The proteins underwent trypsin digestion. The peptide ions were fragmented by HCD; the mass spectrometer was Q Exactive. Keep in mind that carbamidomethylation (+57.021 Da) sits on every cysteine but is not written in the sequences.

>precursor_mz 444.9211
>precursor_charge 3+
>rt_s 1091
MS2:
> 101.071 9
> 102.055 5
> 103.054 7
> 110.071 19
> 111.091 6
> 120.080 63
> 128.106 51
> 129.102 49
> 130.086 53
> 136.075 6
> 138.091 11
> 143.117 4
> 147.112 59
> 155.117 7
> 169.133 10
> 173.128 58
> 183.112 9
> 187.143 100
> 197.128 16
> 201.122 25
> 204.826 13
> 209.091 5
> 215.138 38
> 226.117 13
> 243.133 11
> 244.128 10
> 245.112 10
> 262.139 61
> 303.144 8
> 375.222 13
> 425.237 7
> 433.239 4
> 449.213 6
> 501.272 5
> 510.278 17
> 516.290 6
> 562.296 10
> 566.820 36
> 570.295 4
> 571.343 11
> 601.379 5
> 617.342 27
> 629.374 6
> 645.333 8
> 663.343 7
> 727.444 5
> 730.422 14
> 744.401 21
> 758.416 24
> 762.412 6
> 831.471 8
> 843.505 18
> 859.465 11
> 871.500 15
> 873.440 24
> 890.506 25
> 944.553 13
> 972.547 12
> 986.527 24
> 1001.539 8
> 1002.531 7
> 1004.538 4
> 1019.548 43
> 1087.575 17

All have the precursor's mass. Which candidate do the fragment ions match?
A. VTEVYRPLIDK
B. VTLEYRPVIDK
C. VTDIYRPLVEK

B; VTLEYRPVIDK. b and y ions matched in the spectrum: 6 for A, 13 for B and 5 for C.

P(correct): 0.99
Peaks accounted for: 102.06 Imm-E, 129.10 y1-H2O, 130.09 y1-NH3, 136.08 Imm-Y, 147.11 y1, 169.13 int(PV-CO), 173.13 a2, 183.11 b2-H2O, 187.14 int(TL-CO), 197.13 int(PV), 201.12 b2, 215.14 int(TL), 243.13 int(LE), 244.13 y2-H2O, 245.11 y2-NH3, 262.14 y2, 375.22 y3, 425.24 b4-H2O, 449.21 int(EYR), 501.27 y8-H2O^2, 510.28 y8^2, 516.29 int(YRPV), 562.30 int(LEYR), 566.82 y9^2, 571.34 y5, 617.34 y10^2, 727.44 y6, 744.40 b6-H2O, 762.41 b6, 831.47 a7, 859.47 b7, 890.51 y7, 1001.54 y8-H2O, 1002.53 y8-NH3, 1019.55 y8